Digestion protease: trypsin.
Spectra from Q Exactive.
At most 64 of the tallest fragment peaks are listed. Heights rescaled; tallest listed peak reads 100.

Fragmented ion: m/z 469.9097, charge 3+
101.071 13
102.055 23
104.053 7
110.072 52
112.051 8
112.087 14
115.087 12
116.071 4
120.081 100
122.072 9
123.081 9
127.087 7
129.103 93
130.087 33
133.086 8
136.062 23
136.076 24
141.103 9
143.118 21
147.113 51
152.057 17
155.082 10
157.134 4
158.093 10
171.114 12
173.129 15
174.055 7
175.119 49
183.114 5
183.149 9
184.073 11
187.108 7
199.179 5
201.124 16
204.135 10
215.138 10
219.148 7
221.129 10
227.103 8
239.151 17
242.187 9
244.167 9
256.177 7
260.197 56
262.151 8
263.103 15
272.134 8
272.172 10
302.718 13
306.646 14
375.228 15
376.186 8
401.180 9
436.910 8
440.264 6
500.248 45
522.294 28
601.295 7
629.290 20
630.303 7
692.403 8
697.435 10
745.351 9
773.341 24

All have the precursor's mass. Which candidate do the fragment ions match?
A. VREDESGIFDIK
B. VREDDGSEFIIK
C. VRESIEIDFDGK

A - VREDESGIFDIK. The counts of b and y ions that match are 9 for A, 4 for B and 3 for C.

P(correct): 99%
Peak labels: b2-NH3²⁺ = 120.081, y1-H2O = 129.103, y2 = 260.197, y1 = 147.113, b4 = 500.248, y1-NH3 = 130.087, y4 = 522.294, b7 = 773.341, imm(E) = 102.055, b5 = 629.290, b2-NH3 = 239.151, y3 = 375.228, imm(R-NH3) = 112.087, a7 = 745.351, y2-H2O = 242.187, internal RED = 401.180, y6 = 692.403, internal IFD = 376.186, a5 = 601.295, b2 = 256.177